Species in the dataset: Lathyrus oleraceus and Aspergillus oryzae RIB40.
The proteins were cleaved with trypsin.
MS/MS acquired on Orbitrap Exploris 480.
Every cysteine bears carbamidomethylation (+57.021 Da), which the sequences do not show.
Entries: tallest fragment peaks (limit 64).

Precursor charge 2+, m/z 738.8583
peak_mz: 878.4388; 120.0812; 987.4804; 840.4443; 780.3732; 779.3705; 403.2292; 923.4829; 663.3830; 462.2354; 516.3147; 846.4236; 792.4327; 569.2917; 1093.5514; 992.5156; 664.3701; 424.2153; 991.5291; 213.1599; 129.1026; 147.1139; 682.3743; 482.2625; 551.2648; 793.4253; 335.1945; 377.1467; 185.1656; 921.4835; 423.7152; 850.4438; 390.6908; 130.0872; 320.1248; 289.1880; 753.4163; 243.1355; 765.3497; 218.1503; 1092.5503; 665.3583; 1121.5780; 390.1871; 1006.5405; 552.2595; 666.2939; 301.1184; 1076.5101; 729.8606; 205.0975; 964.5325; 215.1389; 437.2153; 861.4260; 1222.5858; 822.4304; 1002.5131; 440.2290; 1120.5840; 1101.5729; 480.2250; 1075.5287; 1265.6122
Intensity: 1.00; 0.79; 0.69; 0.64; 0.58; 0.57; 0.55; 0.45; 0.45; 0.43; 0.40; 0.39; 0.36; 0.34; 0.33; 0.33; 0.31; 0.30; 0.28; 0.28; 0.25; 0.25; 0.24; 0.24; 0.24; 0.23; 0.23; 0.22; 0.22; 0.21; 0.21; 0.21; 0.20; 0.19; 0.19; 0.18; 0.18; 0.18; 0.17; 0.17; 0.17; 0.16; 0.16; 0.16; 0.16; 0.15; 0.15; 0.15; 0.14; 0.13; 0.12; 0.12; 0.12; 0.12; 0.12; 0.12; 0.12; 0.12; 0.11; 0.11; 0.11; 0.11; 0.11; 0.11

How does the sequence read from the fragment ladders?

The precursor sits at m/z 738.8583 with charge 2+, so the neutral mass is 1475.702 Da.

From the C-terminus, the y series, with water plus one proton (19.018) as its origin:
y1 147.1139: +128.0961 = K
y3 335.1945: +188.0806 = a gap that fits G + M, or S + T (order open)
y4 482.2625: +147.0680 = F
y5 569.2917: +87.0292 = S
y6 682.3743: +113.0826 = L/I
y7 753.4163: +71.0420 = A
y8 840.4443: +87.0280 = S
y9 987.4804: +147.0361 = M(+15.99)
Last y ion to whole peptide (MH+): 489.23 = a gap (residues unknown)

b series, reading in from the N-terminus, initial value a proton (1.007):
b2 205.0975: +204.0902 = a gap that fits F + G (order open)
b3 320.1248: +115.0273 = D
b4 377.1467: +57.0219 = G

Between the cleavages of b 377.1467 and y 987.4804, by the precursor mass: 113.09 = L/I

Partial sequence: [gap 204.0902]DGLM[+15.9949]SALSF[gap 188.0806]K. I and L are not distinguished.

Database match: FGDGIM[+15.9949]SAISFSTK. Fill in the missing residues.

FG accounts for the 204.0902 gap (calc. 204.090).
ST accounts for the 188.0806 gap (calc. 188.080).
The whole peptide comes to 1475.697 Da, against 1475.702 measured.

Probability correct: 0.99
Assigned peaks: [(120.0812, "F immonium"), (129.1026, "y1-H2O+"), (130.0872, "y1-NH3+"), (147.1139, "y1+"), (205.0975, "b2+"), (320.1248, "b3+"), (335.1945, "y3+"), (377.1467, "b4+"), (482.2625, "y4+"), (552.2595, "y5-NH3+"), (569.2917, "y5+"), (664.3701, "y6-H2O+"), (665.3583, "y6-NH3+"), (682.3743, "y6+"), (729.8606, "parent-H2O++"), (753.4163, "y7+"), (822.4304, "y8-H2O+"), (840.4443, "y8+"), (923.4829, "y9-CH4SO+"), (987.4804, "y9+")]
Likely interfering peptide: LGEHNIDVLEGNEQFINAAK (3+, m/z 737.70): y2+ 218.1503, y3+ 289.1880, y4+ 403.2292, b4+ 437.2153, y5+ 516.3147, y6+ 663.3830, b7+ 779.3705, b8+ 878.4388, b9+ 991.5291